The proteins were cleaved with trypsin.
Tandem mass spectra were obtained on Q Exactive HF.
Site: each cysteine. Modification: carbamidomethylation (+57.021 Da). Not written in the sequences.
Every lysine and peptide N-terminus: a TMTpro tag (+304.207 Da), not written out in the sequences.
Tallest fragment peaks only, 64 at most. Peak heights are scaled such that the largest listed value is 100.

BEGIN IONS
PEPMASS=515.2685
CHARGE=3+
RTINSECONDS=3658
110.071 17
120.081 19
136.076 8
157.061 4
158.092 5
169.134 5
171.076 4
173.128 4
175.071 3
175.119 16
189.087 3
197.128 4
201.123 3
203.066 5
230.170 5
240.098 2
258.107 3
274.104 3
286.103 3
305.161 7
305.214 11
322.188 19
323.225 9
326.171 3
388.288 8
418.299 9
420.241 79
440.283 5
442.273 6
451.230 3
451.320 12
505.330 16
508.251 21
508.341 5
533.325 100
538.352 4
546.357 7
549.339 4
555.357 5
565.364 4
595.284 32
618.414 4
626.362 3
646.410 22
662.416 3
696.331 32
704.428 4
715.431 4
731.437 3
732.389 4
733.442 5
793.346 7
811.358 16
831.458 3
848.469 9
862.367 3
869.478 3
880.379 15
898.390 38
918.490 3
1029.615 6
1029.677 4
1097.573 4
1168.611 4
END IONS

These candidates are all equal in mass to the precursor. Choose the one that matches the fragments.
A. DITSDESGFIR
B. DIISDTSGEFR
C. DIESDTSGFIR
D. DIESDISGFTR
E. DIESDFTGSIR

B = DIISDTSGEFR.

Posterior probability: 99%
Annotated peaks: 120.081 -> imm(F) | 158.092 -> y1-NH3 | 171.076 -> internal TS-H2O | 173.128 -> internal IS-CO | 175.071 -> internal SD-CO | 175.119 -> y1 | 189.087 -> internal TS | 201.123 -> internal IS | 203.066 -> internal SD | 274.104 -> internal SGE | 305.161 -> y2-NH3 | 305.214 -> intact tag | 322.188 -> y2 | 420.241 -> b1 | 451.230 -> y3 | 505.330 -> a2 | 508.251 -> y4 | 533.325 -> b2 | 595.284 -> y5 | 618.414 -> a3 | 646.410 -> b3 | 696.331 -> y6 | 715.431 -> b4-H2O | 733.442 -> b4 | 793.346 -> y7-H2O | 811.358 -> y7 | 848.469 -> b5 | 880.379 -> y8-H2O | 898.390 -> y8